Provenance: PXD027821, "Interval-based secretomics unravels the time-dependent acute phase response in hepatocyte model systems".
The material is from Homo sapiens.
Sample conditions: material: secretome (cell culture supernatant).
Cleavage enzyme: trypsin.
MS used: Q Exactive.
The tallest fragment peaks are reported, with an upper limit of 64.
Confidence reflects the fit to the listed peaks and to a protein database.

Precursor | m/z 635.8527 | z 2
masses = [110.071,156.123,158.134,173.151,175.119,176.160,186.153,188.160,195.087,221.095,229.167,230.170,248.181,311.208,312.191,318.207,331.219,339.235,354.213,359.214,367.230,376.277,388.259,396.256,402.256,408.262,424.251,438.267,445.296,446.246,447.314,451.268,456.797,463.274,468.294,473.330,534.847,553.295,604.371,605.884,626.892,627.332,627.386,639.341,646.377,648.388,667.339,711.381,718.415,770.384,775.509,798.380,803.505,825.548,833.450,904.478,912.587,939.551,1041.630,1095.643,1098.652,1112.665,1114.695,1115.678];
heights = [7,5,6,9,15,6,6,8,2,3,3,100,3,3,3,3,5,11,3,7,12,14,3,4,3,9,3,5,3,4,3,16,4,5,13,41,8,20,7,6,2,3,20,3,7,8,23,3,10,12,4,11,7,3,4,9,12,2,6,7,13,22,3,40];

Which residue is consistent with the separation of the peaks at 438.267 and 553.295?
The difference is 115.028, which corresponds to aspartate (D), residue mass 115.027.

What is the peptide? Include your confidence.
[TMT6plex]-HADNMPK[TMT6plex]
Probability: 99%
Other candidates: none in contention

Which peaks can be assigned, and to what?
110.07 Imm-H, 230.17 tag ion, 339.24 a1, 367.23 b1, 376.28 y1, 438.27 b2, 473.33 y2, 553.30 b3, 604.37 y3, 639.34 a4, 667.34 b4, 718.42 y4, 770.38 a5, 798.38 b5, 904.48 y6

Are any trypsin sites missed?
The peptide contains none.

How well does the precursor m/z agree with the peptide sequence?
That is an error of +0.2 ppm, since the calculated m/z is 635.8525.

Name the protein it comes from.
Nck-associated protein 1 (NCKAP1, Q9Y2A7), residues 388 to 394.